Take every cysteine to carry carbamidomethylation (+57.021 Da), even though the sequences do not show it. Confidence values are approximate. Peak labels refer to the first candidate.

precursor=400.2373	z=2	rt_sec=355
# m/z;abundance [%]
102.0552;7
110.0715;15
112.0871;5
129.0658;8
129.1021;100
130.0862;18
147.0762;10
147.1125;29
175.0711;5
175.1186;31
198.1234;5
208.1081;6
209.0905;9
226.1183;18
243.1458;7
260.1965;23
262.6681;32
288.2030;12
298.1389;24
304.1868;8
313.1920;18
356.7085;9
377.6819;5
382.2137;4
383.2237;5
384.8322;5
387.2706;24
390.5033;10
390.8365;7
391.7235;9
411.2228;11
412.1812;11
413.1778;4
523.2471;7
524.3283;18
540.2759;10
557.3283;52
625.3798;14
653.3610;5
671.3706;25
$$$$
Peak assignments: 147.1125: y1 +K; 260.1965: y2 +I; 557.3283: y5 +PAE; 671.3706: y6 +N; 243.1458: b2 +KN; 540.2759: b5 +PAE; 653.3610: b6 +I; 129.1021: y1-H2O; 130.0862: y1-NH3; 226.1183: b2-NH3; 523.2471: b5-NH3; 391.7235: precursor-NH3^2; 298.1389: internal PAE; 411.2228: internal PAEI; 412.1812: internal NPAE; 102.0552: immonium E
First choice: KNPAEIK 95%
PTMs: none | Elemental formula: C35H62N10O11 | Calculated monoisotopic mass: 798.4600 Da | Error: +0.1 ppm | Matched intensity: 57% | Specificity: one end was not made by the enzyme | Residues whose order the peaks leave open: P3-E5

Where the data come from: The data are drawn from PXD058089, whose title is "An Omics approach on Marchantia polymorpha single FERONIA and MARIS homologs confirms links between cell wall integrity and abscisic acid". Species: Marchantia polymorpha. Experimental condition: run type: fraction series; material: thallus with rhizoids; pooled conditions: Tak-1, Tak-2, Mpfer-1, Mpmri-1; extract: strong cation exchange fractionation; fraction: SCX fraction 8. Protein digestion was performed with trypsin. Instrument = Q Exactive Plus; fragmentation = HCD.